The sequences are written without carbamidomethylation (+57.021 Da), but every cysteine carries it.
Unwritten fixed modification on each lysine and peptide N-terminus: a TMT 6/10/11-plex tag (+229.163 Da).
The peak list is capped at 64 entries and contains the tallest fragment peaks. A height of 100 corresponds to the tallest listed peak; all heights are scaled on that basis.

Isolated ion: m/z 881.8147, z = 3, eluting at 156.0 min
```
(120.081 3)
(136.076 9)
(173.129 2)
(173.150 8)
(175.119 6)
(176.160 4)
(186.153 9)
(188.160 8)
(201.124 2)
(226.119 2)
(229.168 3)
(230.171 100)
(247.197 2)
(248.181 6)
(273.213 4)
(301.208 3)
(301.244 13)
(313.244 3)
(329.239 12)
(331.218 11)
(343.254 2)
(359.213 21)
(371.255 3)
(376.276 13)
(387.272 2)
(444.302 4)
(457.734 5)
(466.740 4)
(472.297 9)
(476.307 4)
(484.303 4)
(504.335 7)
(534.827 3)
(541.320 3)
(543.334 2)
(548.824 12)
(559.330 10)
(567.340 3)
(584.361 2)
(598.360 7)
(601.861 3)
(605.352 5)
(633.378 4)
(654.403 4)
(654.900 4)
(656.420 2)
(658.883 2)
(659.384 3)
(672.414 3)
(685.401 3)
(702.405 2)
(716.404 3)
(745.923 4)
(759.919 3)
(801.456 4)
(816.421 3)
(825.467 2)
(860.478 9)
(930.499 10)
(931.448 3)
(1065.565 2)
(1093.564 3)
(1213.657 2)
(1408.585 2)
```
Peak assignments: 376.276: y1+, 504.335: y2+, 633.378: y3+, 359.213: b1+, 472.297: b2+, 559.330: b3+, 672.414: b4+, 801.456: b5+, 930.499: b6+, 1093.564: b7+, 541.320: b3-H2O+, 654.403: b4-H2O+, 331.218: a1+, 444.302: a2+, 1065.565: a7+, 860.478: precursor-CH4SO+++, 136.076: immonium Y, 230.171: whole tag
Best candidate: EISLEEYVANM[Oxidation]KEEQK
Chance of being right: 0.99
PTMs: oxidation on M11
Precursor error: +5.3 ppm
Matched intensity: 55%
Backbone bonds with an ion: 10 of 15
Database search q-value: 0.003
From protein: Histidine kinase/HSP90-like ATPase domain-containing protein (EMIHUDRAFT_449776, R1D521)
Protein's organism: Emiliania huxleyi

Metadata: The sample under study is from Emiliania huxleyi. The digestion used trypsin. Instrument: Q Exactive HF; fragmentation: HCD.